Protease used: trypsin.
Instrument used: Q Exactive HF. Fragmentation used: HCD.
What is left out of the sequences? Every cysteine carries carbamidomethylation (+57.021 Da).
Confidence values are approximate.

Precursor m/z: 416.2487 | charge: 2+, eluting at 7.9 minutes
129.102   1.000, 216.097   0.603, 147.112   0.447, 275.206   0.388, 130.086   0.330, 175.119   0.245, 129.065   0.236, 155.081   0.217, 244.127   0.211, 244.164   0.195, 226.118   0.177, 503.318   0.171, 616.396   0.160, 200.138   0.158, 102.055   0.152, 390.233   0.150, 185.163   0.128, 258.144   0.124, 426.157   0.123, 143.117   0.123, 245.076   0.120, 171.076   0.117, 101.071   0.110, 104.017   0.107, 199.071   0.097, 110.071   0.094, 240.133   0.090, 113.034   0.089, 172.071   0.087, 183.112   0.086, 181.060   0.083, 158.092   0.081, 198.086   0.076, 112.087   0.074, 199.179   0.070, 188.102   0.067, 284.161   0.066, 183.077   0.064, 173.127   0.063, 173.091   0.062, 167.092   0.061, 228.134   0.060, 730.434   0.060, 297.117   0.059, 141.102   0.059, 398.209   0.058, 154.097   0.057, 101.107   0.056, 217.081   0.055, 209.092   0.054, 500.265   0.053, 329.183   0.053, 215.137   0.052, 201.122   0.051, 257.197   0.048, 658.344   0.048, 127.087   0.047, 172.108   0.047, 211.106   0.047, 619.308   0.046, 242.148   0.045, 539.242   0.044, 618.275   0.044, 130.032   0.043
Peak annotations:
  147.112 y1+
  275.206 y2+
  390.233 y3+
  503.318 y4+
  616.396 y5+
  730.434 y6+
  216.097 b2+
  329.183 b3+
  129.102 y1-H2O+
  130.086 y1-NH3+
  257.197 y2-H2O+
  198.086 b2-H2O+
  199.071 b2-NH3+
  188.102 a2+
  101.107 immonium K
Peptide: TNIIDKK
Conf.: 50%
Not ruled out: TNILDKK (prob. 50%)
The I/L forms fit the peaks equally well.